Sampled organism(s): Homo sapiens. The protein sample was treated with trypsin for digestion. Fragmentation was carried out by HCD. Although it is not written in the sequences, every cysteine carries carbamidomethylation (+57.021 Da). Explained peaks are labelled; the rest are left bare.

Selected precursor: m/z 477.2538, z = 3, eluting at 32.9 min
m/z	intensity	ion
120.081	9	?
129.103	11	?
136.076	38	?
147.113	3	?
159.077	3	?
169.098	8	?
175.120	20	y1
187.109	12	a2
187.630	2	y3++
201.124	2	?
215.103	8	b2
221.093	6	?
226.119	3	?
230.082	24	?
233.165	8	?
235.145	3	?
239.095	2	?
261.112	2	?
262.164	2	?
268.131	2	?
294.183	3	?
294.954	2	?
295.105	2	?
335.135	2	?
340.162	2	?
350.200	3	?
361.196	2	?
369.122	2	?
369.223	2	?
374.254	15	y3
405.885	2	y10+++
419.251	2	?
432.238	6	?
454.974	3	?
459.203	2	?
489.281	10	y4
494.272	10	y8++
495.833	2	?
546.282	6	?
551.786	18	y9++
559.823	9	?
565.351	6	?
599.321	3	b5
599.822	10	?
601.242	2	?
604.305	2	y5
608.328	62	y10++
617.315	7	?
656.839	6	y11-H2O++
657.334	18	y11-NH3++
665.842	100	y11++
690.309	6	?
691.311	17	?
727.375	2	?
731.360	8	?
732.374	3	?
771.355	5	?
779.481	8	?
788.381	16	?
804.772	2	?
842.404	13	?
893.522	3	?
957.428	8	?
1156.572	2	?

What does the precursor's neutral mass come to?
1428.740 Da = 3 × (m/z − 1.00728).

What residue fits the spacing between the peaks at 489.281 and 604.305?
The interval measures 115.024 and matches aspartate (D), residue mass 115.027.

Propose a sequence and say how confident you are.
VDLDRLNDDAKR
Certainty: 0.99
Close rivals: -